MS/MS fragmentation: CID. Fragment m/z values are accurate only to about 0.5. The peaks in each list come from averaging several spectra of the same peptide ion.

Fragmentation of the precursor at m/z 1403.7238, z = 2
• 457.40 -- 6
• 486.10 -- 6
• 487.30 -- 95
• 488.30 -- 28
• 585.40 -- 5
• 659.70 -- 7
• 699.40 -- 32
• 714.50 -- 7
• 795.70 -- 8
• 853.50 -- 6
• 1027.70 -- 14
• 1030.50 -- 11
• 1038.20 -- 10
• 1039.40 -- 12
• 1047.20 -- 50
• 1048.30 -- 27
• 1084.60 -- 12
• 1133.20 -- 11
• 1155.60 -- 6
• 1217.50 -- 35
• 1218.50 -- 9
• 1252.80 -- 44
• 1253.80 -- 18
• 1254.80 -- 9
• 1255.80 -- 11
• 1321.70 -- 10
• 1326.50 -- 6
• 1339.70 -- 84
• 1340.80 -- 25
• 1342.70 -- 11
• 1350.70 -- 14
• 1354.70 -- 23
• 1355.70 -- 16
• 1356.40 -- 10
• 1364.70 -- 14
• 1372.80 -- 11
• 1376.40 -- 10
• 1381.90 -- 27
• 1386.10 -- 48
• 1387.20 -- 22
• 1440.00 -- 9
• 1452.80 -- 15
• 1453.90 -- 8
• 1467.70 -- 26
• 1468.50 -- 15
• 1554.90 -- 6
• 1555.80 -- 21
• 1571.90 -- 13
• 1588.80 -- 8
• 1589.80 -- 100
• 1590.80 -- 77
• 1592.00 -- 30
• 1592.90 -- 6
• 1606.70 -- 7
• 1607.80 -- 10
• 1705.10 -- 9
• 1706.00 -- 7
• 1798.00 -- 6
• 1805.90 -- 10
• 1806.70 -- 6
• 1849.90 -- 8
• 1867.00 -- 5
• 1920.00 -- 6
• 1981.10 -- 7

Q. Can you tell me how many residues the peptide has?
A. Its length is 28 residues.

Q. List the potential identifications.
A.
1. ILAMLGDSVTTDHISPAGSIKPDSPAGR [0.99]

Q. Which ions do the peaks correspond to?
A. 487.30 (y5+), 699.40 (y7+), 1027.70 (y10+), 1155.60 (y12+), 1339.70 (y14+), 1452.80 (y15+), 1589.80 (y16+), 795.70 (y16++), 1805.90 (y18+), 1047.20 (y21++), 1133.20 (y23++), 714.50 (b7+), 1217.50 (b12+), 1354.70 (b13+), 1467.70 (b14+), 1554.90 (b15+), 1867.00 (b19+), 585.40 (y6-NH3+), 1321.70 (y14-H2O+), 1571.90 (y16-H2O+), 1038.20 (y21-H2O++), 1849.90 (b19-NH3+), 1084.60 (y11+ or b11-H2O+), 1252.80 (y13+ or b25++), 488.30 (y5+ isotope), 1218.50 (b12+ isotope), 1340.80 (y14+ isotope), 1355.70 (b13+ isotope), 1453.90 (y15+ isotope), 1468.50 (b14+ isotope), 1590.80 (y16+ isotope)

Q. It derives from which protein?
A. Aconitate hydratase A (acnA, P25516), residues 664 to 691.